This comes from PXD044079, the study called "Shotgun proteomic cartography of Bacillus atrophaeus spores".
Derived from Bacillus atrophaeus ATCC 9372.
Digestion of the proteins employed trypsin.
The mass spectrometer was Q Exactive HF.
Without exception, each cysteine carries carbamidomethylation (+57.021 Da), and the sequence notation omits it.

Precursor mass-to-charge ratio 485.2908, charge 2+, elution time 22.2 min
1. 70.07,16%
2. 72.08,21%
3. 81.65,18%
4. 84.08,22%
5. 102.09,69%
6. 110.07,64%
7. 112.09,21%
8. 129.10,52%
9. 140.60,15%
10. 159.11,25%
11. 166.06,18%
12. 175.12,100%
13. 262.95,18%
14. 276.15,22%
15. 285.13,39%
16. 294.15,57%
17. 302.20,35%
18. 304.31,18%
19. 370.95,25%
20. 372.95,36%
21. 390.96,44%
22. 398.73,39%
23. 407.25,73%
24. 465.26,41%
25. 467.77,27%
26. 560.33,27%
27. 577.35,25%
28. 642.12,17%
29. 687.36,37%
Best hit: GVHVFVRR, 0.95
Mods: none; Elemental formula: C44H72N16O9; Error: +0.2 ppm; Bonds covered: 4 of 7; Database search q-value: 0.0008; Protein: GTP-binding protein YqeH (BATR1942_11155, A0ABM5LZ54); Position in protein: 356-363; Protein's organism: Bacillus atrophaeus; Measured neutral mass: 968.567 Da; Residues the ladder does not order: G1-V2, F5-R7
Explained peaks: 175.12 is y1, 407.25 is y6^2, 110.07 is H immonium, 294.15 is b3, 129.10 is a2, 398.73 is y6-NH3^2, 560.33 is y4-NH3, 577.35 is y4, 276.15 is b3-H2O, 72.08 is V immonium, 112.09 is R-NH3 immonium